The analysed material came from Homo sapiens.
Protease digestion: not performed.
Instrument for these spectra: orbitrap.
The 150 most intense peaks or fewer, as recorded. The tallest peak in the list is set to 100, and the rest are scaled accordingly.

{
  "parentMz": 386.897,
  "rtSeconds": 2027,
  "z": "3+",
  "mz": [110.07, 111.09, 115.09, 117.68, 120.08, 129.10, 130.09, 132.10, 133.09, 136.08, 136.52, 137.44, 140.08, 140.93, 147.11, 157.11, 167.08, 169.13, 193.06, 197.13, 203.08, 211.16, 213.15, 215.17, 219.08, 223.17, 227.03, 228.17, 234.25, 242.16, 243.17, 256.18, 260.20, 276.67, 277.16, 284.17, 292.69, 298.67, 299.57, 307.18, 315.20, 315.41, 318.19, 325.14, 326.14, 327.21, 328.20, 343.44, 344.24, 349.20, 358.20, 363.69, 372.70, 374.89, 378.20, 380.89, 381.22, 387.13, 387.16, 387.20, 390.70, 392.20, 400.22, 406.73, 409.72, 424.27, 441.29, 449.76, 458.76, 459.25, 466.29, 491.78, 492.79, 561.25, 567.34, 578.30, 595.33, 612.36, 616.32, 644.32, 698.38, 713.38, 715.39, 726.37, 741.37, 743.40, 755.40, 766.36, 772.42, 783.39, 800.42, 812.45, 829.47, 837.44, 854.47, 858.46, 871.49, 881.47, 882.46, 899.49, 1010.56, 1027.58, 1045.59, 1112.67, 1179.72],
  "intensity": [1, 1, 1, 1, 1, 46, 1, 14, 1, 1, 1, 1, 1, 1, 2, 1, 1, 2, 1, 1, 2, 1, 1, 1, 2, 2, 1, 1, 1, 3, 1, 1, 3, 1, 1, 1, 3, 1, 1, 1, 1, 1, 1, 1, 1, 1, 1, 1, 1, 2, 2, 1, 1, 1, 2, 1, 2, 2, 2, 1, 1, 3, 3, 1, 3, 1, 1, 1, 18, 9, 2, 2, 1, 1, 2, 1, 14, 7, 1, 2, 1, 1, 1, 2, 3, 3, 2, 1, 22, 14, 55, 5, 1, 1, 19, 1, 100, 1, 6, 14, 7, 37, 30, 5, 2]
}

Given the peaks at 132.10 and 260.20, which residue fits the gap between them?
Gap: 128.10 | Match: lysine (K) | Residue mass: 128.09

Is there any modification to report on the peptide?
No, none.

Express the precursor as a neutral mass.
From (m/z − 1.00728) × 3 we get 1157.669 Da.

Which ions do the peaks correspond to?
132.10 y1 +L, 260.20 y2 +K, 256.18 b2 +RV, 327.21 b3 +A, 242.16 b4 2+ +R, 612.36 b5 +E, 743.40 b6 +M, 800.42 b7 +G, 899.49 b8 +V, 1027.58 b9 +K, 243.17 y2-NH3, 120.08 b2-NH3 2+, 466.29 b4-NH3, 595.33 b5-NH3, 726.37 b6-NH3, 363.69 b6-NH3 2+, 783.39 b7-NH3, 392.20 b7-NH3 2+, 881.47 b8-H2O, 882.46 b8-NH3, 1010.56 b9-NH3, 772.42 a7, 871.49 a8, 380.89 prec-H2O 3+, 381.22 prec-NH3 3+

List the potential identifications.
RVAREMGVKL - 99%

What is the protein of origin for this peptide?
Pre-mRNA-splicing factor ATP-dependent RNA helicase DHX16 (DHX16, O60231), residues 464 to 473.

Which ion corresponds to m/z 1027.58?
What appears at m/z 1027.58 is b9, namely the first 9 residues (RVAREMGVK), charge 1+.

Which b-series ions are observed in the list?
b2, b3, b4, b5, b6, b7, b8 and b9.

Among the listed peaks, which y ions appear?
y1 and y2.